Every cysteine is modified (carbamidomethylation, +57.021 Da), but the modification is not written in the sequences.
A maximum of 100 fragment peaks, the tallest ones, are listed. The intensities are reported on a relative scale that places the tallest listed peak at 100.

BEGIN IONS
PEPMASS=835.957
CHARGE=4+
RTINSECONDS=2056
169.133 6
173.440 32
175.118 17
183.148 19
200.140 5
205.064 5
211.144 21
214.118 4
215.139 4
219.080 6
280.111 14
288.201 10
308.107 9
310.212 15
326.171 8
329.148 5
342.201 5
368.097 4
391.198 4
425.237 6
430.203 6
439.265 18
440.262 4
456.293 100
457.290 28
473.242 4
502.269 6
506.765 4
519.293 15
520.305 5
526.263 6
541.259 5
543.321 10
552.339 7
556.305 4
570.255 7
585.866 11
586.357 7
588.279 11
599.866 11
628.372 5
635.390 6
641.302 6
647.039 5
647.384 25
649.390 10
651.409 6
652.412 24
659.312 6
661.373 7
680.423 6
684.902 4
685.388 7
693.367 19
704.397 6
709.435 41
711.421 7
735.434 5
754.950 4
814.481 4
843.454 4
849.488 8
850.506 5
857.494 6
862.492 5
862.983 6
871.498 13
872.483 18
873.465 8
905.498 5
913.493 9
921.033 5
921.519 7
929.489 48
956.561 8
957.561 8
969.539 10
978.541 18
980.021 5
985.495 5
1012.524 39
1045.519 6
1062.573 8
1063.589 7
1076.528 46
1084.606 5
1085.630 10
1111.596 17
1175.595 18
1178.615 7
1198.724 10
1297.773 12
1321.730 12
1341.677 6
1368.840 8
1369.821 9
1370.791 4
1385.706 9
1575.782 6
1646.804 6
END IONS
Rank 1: KYNLKPLVEIVATGTGGVDPLVM(+15.99)GM(+31.99)GPVPAIR
P(correct): 85%
Lower-ranked matches: something unlisted (15%)
Modified residues: oxidation on M23 and dioxidation on M25
Cleavages seen: 20 of 31
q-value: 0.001
Protein: Acetyl-CoA C-acetyltransferase (atoB, D5RE94)
Location: 267-298
Marked peaks: y1 (175.118), int(PL-CO) (183.148), int(M(+15.99)G) (205.064), int(PL) (211.144), int(GGV) (214.118), y2 (288.201), int(PLV) (310.212), int(DPL) (326.171), int(GGVD) (329.148), int(LVE) (342.201), int(M(+15.99)GM(+31.99)) (368.097), int(YNL) (391.198), int(VDPL) (425.237), y4-NH3 (439.265), y4 (456.293), b4-NH3 (502.269), b4 (519.293), b9²⁺ (543.321), int(PLVEI) (552.339), b10²⁺ (599.866), y6-NH3 (635.390), b5 (647.384), b11²⁺ (649.390), int(PLVEIV) (651.409), y6 (652.412), y13-CH4SO²⁺ (661.373), y13²⁺ (693.367), y7 (709.435), b13²⁺ (735.434), b14-H2O²⁺ (754.950), b15²⁺ (814.481), b17-H2O²⁺ (862.492), b17-NH3²⁺ (862.983), b17²⁺ (871.498), y8 (872.483), b18²⁺ (921.033), y9 (929.489), b19-H2O²⁺ (969.539), b19²⁺ (978.541), y10-CH4SO (1012.524), y10 (1076.528), b9 (1085.630), y11-CH4SO (1111.596), y11 (1175.595), b10 (1198.724), b11 (1297.773), y13-CH4SO (1321.730), b12 (1368.840), y13 (1385.706)

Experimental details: In terms of species, the sample is from Fusobacterium nucleatum subsp. nucleatum ATCC 23726. Conditions of this sample: strain: ATCC 23726. Digestion was done with trypsin. For these measurements the instrument was Orbitrap Fusion and fragmentation was done by HCD.